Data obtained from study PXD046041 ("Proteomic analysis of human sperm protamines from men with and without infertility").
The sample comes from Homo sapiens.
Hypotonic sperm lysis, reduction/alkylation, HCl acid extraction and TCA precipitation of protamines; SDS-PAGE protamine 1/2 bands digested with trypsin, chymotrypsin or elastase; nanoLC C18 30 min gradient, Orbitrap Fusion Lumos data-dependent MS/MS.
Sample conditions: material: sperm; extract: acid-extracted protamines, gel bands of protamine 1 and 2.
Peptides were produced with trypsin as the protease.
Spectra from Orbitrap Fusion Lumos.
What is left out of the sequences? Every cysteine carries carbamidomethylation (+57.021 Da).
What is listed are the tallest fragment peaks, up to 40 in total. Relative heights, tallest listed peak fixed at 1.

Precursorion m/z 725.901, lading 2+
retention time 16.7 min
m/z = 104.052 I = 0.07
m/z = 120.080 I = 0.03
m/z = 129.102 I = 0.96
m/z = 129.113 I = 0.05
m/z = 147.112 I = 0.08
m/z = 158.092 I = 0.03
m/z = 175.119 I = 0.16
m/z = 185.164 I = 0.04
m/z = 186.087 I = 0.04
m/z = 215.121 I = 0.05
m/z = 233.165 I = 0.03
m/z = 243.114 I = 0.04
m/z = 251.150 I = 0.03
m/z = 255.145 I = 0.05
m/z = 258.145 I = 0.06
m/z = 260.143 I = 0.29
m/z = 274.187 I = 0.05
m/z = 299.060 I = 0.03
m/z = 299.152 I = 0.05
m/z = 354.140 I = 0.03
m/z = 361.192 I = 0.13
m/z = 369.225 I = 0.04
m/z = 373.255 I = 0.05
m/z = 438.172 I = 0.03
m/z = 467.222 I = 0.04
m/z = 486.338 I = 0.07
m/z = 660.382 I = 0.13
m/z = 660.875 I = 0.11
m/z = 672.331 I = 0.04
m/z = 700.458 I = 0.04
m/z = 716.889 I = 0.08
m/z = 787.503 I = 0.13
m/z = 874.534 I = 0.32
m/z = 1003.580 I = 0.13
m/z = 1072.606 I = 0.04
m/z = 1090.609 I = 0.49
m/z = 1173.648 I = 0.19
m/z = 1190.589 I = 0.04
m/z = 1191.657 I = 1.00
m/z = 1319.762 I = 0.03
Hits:
- MKTSESSTILVVR, probability 99%
Modifications: none
Elemental formula: C61H111N17O21S
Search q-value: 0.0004
Peak annotations:
- imm. M, 104.052
- imm. R, 129.113
- y1-NH3, 158.092
- y1, 175.119
- b2-NH3, 243.114
- b2, 260.143
- y2, 274.187
- b3, 361.192
- y3, 373.255
- y4, 486.338
- y12++, 660.382
- p-H2O++, 716.889
- y7, 787.503
- y8, 874.534
- y9, 1003.580
- y10-H2O, 1072.606
- y10, 1090.609
- y11-H2O, 1173.648
- y11, 1191.657
- y12, 1319.762